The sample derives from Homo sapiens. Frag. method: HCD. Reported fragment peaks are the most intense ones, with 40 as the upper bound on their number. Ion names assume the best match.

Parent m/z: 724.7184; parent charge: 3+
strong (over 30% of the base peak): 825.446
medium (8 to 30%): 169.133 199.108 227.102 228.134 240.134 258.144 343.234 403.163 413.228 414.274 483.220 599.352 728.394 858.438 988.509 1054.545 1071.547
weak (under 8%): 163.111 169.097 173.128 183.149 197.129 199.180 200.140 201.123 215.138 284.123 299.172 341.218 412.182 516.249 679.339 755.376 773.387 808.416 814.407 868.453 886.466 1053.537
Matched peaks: 825.446 [y8], 988.509 [y9], 343.234 [y3], 240.134 [b3-H2O], 599.352 [y6], 728.394 [y7], 1071.547 [b10], 413.228 [y8++], 483.220 [internal PEGQA], 403.163 [internal LC[+57.0215]E], 169.133 [internal PV-CO], 258.144 [b3], 414.274 [y4], 227.102 [internal PE], 228.134 [internal IN], 199.108 [internal PE-CO], 299.172 [internal INA], 197.129 [internal PV], 341.218 [internal LIN], 773.387 [b7], 755.376 [b7-H2O], 1053.537 [b10-H2O], 169.097 [internal AP], 412.182 [internal PEGQ], 200.140 [internal IN-CO], 886.466 [b8], 516.249 [internal LC[+57.0215]EL], 284.123 [internal PEG], 201.123 [internal TV], 868.453 [b8-H2O], 808.416 [y8-NH3], 173.128 [internal TV-CO]
Rank 1: GTVLC[+57.0215]ELINALYPEGQAPVK, firm, 99%
Mods: carbamidomethylation on C5 | Mass error: +1.7 ppm | Share of listed intensity explained: 87% | Protein match: Transgelin-2 (TAGLN2, P37802) | Measured neutral mass: 2171.133 Da | Stretches of unproven order: G1-V3, L4-L7, N9-A10, G15-Q16, P18-K20